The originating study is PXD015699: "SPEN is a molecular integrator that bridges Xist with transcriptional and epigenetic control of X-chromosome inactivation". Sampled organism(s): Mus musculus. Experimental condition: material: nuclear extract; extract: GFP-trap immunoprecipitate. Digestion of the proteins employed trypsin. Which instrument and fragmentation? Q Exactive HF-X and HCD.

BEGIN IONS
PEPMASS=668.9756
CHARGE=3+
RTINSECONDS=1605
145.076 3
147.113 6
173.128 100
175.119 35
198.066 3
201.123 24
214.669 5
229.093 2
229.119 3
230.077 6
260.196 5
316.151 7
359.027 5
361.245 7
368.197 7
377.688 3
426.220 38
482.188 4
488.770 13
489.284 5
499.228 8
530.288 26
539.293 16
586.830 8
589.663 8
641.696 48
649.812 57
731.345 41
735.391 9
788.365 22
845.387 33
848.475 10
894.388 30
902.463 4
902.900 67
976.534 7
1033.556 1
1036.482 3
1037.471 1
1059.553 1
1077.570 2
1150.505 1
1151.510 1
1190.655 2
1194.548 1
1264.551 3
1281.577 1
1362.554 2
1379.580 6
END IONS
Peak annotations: a2 at 173.128; y1 at 175.119; b2 at 201.123; internal NN at 229.093; internal LD at 229.119; internal DN at 230.077; b3 at 316.151; y6^2 at 377.688; y3 at 426.220; y8^2 at 499.228; y11^2 at 649.812; y12^2 at 731.345; y13^2 at 788.365; y14^2 at 845.387; y15-NH3^2 at 894.388; y15^2 at 902.900
Likeliest peptide: SLDNNYSTLNERGDHNR (very strong, 99%)
PTMs: none
Monoisotopic mass: 2003.9045 Da
Precursor error: +0.2 ppm
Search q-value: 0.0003
Protein: Catenin delta-1 (Ctnnd1, P30999)
Taxon: Mus musculus
Order not fixed by the main ion series: S1-L2, S7-L9, N10-E11, R12-D14, H15-N16